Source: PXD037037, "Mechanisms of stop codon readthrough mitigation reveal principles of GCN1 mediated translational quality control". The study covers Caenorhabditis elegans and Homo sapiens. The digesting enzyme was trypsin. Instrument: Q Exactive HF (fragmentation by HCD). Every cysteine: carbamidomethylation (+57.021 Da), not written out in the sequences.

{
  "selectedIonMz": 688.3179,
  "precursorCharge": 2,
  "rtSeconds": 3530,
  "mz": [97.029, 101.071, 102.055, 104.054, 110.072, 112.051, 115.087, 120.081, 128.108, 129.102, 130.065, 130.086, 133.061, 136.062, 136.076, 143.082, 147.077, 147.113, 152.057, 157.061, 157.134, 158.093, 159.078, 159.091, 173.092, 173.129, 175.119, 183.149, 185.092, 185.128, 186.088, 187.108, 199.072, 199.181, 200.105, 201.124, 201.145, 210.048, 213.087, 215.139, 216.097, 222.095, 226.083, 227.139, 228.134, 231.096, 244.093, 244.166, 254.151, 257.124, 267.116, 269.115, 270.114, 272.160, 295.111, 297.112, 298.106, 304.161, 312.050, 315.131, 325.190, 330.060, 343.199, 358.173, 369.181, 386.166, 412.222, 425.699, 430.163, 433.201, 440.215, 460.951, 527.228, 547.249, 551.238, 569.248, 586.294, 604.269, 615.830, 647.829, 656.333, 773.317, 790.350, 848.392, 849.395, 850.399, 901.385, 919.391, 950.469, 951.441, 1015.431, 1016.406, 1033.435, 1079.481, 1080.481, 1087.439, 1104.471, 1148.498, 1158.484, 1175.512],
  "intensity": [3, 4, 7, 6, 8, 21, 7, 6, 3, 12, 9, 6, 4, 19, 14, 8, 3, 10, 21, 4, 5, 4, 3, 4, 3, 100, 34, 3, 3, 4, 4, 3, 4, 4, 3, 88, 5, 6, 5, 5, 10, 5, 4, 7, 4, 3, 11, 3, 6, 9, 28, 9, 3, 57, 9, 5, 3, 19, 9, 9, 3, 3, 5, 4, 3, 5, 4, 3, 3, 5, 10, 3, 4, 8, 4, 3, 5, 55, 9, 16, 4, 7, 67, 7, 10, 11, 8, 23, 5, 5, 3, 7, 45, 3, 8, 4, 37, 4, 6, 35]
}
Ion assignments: 175.119 = y1, 304.161 = y2, 433.201 = y3, 547.249 = y4, 604.269 = y5, 790.350 = y6, 919.391 = y7, 1033.435 = y8, 1104.471 = y9, 1175.512 = y10, 201.124 = b2, 272.160 = b3, 343.199 = b4, 158.093 = y1-NH3, 773.317 = y6-NH3, 901.385 = y7-H2O, 1015.431 = y8-H2O, 1016.406 = y8-NH3, 1087.439 = y9-NH3, 1158.484 = y10-NH3, 254.151 = b3-H2O, 325.190 = b4-H2O, 440.215 = b5-NH3, 173.129 = a2, 244.166 = a3, 115.087 = AA-CO internal, 143.082 = AA internal, 157.134 = LA-CO internal, 185.128 = LA internal, 186.088 = AN internal, 216.097 = NE-CO internal, 226.083 = NE-H2O internal, 244.093 = NE internal, 257.124 = AAN internal, 315.131 = ANE internal, 386.166 = AANE internal, 102.055 = Imm-E, 159.091 = Imm-W
Top candidate: SLAANEWGNEER, 0.99
PTMs: none; Chemical formula: C57H86N18O22; Theoretical neutral mass: 1374.6164 Da; Precursor mass error: +3.5 ppm; Matched intensity: 64%; Bond coverage: 10 of 11; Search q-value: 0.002; Protein: 32 kDa beta-galactoside-binding lectin (lec-1, P36573); Species: Caenorhabditis elegans; Observed mass: 1374.621 Da; Cleavage: one end was not made by the enzyme; Residues the ladder does not order: S1-L2